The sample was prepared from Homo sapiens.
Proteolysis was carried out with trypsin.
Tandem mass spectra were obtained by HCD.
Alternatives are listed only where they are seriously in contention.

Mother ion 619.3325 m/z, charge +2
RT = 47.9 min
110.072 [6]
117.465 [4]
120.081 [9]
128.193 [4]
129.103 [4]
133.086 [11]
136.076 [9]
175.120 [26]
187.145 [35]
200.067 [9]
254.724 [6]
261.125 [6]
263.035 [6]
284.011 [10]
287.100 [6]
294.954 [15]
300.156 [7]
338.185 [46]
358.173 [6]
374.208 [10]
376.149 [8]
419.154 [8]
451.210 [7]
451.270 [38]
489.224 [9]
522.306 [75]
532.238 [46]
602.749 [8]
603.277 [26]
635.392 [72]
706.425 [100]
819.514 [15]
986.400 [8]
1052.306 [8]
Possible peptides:
1) (+43.01)-SSSNLALALYR (prob. 99%)
Modified residues: carbamylation on the N-terminus
Calculated mass: 1236.6463 Da
Precursor mass error: +3.4 ppm
Matched intensity: 72%
Source protein: Carboxypeptidase D (CPD, O75976)
Protein's organism: Homo sapiens
Order taken from the database: S1-N4
Annotated peaks:
mz,ion
175.12,y1
338.19,y2
451.27,y3
522.31,y4
635.39,y5
706.43,y6
819.51,y7
419.15,b4
532.24,b5
603.28,b6
200.07,b2-18
287.10,b3-18
136.08,imm(Y)